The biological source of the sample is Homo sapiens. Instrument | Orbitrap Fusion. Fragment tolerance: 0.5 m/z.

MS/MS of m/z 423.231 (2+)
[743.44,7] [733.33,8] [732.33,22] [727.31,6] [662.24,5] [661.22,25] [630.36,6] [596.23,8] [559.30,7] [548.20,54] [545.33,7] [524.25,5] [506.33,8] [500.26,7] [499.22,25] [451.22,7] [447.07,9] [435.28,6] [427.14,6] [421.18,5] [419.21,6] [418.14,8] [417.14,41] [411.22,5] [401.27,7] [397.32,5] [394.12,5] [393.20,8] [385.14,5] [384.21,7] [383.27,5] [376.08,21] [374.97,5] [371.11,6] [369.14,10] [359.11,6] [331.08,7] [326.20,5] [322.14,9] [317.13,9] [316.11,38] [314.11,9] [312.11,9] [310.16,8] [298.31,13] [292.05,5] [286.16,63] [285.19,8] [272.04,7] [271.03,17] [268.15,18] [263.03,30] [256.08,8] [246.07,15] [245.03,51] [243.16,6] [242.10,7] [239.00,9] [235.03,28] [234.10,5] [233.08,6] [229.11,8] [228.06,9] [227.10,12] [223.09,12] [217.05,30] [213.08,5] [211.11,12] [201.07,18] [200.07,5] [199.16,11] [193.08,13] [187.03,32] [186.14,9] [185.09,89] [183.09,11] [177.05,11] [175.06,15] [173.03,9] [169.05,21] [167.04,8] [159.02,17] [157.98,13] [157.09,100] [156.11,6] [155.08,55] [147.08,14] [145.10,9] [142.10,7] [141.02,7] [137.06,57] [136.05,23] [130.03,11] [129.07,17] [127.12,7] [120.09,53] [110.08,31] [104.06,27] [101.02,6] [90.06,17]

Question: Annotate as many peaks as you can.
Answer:
* 155.08 = y1
* 286.16 = y2
* 417.14 = y3
* 548.20 = y4
* 661.22 = y5
* 732.33 = y6
* 185.09 = b2
* 298.31 = b3
* 137.06 = y1-H2O
* 268.15 = y2-H2O
* 167.04 = b2-H2O
* 411.22 = b4-H2O
* 157.09 = a2
* 104.06 = M immonium
* 418.14 = y3 isotope
* 662.24 = y5 isotope
* 733.33 = y6 isotope

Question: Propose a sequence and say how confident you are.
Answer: LAIMMMK[Label:13C(6)15N(2)]
Conf.: very strong, 99%

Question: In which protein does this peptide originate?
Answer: Pescadillo homolog (PES1, O00541), residues 535 to 541.

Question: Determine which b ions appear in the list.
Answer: b2 and b3.

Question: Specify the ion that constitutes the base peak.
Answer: The identity of the m/z 157.09 peak is a2: the first 2 residues (LA), charge 1+, minus CO.